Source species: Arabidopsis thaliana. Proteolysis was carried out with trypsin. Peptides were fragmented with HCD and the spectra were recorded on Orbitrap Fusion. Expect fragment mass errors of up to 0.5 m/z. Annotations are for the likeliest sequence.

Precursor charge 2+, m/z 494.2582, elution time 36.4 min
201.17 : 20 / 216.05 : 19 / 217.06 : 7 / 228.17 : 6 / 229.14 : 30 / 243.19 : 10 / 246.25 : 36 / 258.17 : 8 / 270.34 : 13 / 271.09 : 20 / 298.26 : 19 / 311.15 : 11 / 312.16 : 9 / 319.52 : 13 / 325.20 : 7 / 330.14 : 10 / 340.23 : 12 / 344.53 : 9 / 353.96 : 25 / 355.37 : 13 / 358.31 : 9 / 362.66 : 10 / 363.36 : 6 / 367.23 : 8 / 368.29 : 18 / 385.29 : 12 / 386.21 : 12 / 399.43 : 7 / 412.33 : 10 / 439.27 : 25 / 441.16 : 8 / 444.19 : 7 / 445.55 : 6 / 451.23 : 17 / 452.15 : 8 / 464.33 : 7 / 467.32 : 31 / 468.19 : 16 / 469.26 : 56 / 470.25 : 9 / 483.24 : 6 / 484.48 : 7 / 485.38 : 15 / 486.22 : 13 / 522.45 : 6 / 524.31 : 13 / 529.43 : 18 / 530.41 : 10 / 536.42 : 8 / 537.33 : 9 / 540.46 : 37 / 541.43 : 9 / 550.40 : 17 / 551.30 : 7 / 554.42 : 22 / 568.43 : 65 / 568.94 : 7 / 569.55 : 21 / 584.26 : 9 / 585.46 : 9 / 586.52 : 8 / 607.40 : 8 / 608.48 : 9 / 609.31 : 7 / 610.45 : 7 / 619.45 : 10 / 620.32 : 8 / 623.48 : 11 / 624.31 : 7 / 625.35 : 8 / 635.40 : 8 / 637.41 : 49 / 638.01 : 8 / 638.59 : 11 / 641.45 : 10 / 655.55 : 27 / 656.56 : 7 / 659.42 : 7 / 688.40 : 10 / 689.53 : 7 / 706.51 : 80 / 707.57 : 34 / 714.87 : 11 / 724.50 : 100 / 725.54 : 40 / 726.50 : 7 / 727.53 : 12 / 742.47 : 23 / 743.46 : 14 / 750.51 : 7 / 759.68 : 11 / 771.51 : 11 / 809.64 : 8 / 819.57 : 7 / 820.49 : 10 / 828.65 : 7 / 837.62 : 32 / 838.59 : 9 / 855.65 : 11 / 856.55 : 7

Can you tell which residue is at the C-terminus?
Asparagine, symbol N.

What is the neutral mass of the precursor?
By the relation M = (m/z − 1.00728) × 2, M is 986.502 Da.

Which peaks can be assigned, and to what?
246.25 y2 +LN, 298.26 b3 +TPV, 355.37 b4 +G, 412.33 b5 +G, 469.26 b6 +G, 568.43 b7 +V, 742.47 b9 +SS, 228.17 y2-H2O, 771.51 y9-H2O, 550.40 b7-H2O, 637.41 b8-H2O, 724.50 b9-H2O, 837.62 b10-H2O, 270.34 a3, 485.38 precursor-H2O^2+, 470.25 b6 isotope, 551.30 b7-H2O isotope, 725.54 b9-H2O isotope, 743.46 b9 isotope, 838.59 b10-H2O isotope

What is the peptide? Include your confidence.
1. TPVGGGVSSLN (firm)